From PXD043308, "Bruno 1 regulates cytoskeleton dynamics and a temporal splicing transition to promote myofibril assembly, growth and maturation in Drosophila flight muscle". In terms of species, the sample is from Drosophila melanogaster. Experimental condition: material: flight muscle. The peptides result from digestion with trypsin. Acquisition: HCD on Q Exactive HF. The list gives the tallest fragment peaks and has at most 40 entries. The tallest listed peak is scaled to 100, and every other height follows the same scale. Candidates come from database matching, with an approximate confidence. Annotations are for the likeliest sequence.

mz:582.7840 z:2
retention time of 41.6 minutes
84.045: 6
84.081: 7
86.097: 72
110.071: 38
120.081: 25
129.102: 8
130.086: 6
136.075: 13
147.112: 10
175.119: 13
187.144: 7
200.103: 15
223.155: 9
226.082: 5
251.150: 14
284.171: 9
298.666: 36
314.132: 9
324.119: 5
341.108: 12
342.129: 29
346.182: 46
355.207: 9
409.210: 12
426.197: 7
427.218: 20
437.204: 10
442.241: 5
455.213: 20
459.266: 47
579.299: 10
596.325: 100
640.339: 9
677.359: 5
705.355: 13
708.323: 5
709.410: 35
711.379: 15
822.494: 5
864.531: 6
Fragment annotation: 147.11: y1 +K, 284.17: y2 +H, 640.34: y5 +NEI, 711.38: y6 +A, 226.08: b2 +(pyro)-QN, 341.11: b3 +D, 129.10: y1-H2O, 130.09: y1-NH3, 84.05: a1, 84.08: Imm-K-NH3, 86.10: Imm-L/I, 110.07: Imm-H
Top hit: (pyro)-QNDLANEIHK
Match confidence: 99%
Other possibilities: none
Modified residues: cyclisation to pyroglutamate on the N-terminus
Elemental formula: C49H77N15O18
Monoisotopic mass: 1163.5571 Da
Mass error: -3.1 ppm
Explained intensity: 27%
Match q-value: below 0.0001